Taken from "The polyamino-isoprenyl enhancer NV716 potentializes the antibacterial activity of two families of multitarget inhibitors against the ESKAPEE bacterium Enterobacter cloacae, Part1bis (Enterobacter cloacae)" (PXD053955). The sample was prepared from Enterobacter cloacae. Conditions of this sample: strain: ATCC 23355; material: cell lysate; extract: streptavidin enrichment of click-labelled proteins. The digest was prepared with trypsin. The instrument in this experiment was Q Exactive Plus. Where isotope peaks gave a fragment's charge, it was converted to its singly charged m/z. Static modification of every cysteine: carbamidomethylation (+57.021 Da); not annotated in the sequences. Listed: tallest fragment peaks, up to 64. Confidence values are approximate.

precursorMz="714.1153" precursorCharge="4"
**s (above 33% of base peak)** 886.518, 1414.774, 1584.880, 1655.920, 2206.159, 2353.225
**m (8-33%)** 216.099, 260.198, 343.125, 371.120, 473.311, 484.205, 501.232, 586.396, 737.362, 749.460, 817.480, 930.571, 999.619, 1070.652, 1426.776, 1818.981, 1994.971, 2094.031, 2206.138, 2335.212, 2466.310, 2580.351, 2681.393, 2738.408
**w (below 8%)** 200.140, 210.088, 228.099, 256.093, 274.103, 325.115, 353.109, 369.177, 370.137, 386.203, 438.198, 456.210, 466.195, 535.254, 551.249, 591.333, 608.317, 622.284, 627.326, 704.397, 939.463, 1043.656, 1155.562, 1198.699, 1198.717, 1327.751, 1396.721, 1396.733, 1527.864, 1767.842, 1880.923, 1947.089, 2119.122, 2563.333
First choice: N[Deamidated]GTNLFSGDKYAGLSEQALHYIGGVIK (confidence 60%)
Explained peaks:
- y2, 260.198
- y5, 473.311
- y6, 586.396
- y7, 749.460
- y8, 886.518
- y11, 1198.699
- y12, 1327.751
- y13, 1414.774
- y14, 1527.864
- y15, 1584.880
- y16, 1655.920
- y17, 1818.981
- y18, 1947.089
- y20, 2119.122
- y21, 2206.159
- y22, 2353.225
- y23, 2466.310
- y24, 2580.351
- y25, 2681.393
- y26, 2738.408
- b3, 274.103
- b5, 501.232
- y11-NH3++, 591.333
- y22-H2O, 2335.212
- y24-NH3, 2563.333
- b3-H2O, 256.093
- b4-H2O, 370.137
- b4-NH3, 371.120
- b5-NH3, 484.205
- internal TN, 216.099
- internal GTNL, 386.203